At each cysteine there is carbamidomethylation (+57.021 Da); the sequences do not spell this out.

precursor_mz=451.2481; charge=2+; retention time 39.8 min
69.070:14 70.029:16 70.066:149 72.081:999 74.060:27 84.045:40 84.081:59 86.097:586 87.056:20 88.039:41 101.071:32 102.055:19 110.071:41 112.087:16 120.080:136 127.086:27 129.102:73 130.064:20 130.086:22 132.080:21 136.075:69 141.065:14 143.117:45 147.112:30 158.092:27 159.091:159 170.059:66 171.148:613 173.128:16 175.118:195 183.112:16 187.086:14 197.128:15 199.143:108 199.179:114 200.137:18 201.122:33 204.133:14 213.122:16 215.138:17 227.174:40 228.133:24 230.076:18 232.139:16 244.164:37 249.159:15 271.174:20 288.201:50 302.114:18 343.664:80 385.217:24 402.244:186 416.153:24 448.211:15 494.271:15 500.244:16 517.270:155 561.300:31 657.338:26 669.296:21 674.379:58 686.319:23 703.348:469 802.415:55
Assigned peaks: 72.081 imm(V); 86.097 imm(L/I); 87.056 imm(N); 88.039 imm(D); 112.087 imm(R-NH3); 158.092 y1-NH3+; 159.091 imm(W); 171.148 a2+; 175.118 y1+; 199.143 b2+; 200.137 internal NL-CO; 228.133 internal NL; 230.076 internal DN; 271.174 y2-NH3+; 288.201 y2+; 302.114 internal WD; 343.664 y5-NH3++; 385.217 b3+; 402.244 y3+; 416.153 internal WDN; 500.244 b4+; 517.270 y4+; 686.319 y5-NH3+; 703.348 y5+; 802.415 y6+
Peptide candidates: {"VVWDNLR": "99%"}
Modified residues: none; Theoretical neutral mass: 900.4818 Da; Explained intensity: 73%; Source protein: Cation-transporting P-type ATPase N-terminal domain-containing protein (PHATRDRAFT_23629, B7GCD8); Location: 729-735; Protein's organism: Phaeodactylum tricornutum; Stretches of unproven order: none

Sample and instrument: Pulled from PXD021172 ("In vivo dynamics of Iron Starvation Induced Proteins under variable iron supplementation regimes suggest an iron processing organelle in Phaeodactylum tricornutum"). This one is from Phaeodactylum tricornutum. Recorded for this sample: material: cells. Digestion was done with trypsin. The spectra were recorded on Q Exactive Plus.